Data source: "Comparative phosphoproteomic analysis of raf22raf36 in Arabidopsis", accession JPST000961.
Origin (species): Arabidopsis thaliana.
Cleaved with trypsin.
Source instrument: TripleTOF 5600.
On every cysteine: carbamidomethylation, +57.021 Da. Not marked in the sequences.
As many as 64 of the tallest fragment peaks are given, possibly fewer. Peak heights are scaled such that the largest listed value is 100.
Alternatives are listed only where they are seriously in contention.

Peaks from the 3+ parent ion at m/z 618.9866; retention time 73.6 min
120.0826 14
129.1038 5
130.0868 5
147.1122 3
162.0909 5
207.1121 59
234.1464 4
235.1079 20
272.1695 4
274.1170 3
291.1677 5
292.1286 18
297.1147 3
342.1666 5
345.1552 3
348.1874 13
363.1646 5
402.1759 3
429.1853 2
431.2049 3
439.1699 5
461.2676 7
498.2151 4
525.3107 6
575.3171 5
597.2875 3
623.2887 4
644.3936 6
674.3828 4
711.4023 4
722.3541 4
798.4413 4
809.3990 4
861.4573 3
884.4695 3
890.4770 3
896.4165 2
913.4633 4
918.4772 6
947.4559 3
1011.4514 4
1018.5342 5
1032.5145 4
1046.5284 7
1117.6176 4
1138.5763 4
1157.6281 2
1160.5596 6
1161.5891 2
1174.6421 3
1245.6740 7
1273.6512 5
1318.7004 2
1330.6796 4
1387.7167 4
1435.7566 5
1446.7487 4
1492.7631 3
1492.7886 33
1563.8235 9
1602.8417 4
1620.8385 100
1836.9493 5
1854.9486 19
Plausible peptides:
1) SFGAGGGFGSRSLVNLGGSK - 99%
PTMs: none
Monoisotopic mass: 1853.9384 Da
Matched intensity: 70%
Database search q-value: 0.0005
Taxon: Homo sapiens
Stretches of unproven order: G6-F8, S10-L13
Explained peaks:
120.08 → imm F
129.10 → y1-H2O
130.09 → y1-NH3
147.11 → y1
207.11 → a2
234.15 → y2
235.11 → b2
274.12 → b3-H2O
291.17 → y3
292.13 → b3
345.16 → b4-H2O
348.19 → y4
363.16 → b4
402.18 → b5-H2O
461.27 → y5
575.32 → y6
674.38 → y7
884.47 → y19++
1117.62 → y11
1157.63 → y12-NH3
1174.64 → y12
1435.76 → y15
1492.79 → y16
1563.82 → y17
1602.84 → y18-H2O
1620.84 → y18
1854.95 → prec